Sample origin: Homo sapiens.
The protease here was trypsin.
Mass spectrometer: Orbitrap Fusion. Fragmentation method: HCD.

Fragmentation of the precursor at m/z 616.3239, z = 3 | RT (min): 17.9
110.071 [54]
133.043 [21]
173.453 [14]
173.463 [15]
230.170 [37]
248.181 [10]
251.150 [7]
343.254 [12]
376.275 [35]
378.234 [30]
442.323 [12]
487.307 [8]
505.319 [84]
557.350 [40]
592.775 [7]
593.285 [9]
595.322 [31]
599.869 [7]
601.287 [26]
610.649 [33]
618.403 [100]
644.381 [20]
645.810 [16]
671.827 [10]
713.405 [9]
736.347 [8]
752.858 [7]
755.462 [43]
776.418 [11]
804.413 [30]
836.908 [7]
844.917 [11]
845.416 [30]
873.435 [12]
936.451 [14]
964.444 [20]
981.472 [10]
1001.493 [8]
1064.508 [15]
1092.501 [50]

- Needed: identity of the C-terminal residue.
  Lysine, written K.

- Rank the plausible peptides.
  * [TMT6plex]-LVDSC[Carbamidomethyl]C[Carbamidomethyl]QHLEK[TMT6plex] (99%)

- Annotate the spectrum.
  m/z 110.071: Imm-H
m/z 133.043: Imm-C(cam)
m/z 230.170: intact tag
m/z 251.150: int(HL)
m/z 343.254: b1
m/z 376.275: y1
m/z 378.234: y4^2+
m/z 442.323: b2
m/z 487.307: y2-H2O
m/z 505.319: y2
m/z 557.350: b3
m/z 593.285: y7-H2O^2+
m/z 610.649: precursor-NH3^3+
m/z 618.403: y3
m/z 644.381: b4
m/z 645.810: y8^2+
m/z 671.827: b9^2+
m/z 736.347: b10^2+
m/z 752.858: y10^2+
m/z 755.462: y4
m/z 776.418: a5
m/z 804.413: b5
m/z 936.451: a6
m/z 964.444: b6
m/z 1064.508: a7
m/z 1092.501: b7

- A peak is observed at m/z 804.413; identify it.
  The identity of the m/z 804.413 peak is b5: the first 5 residues (LVDSC), charge 1+.

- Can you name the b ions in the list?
  b1, b2, b3, b4, b5, b6, b7, b9 and b10.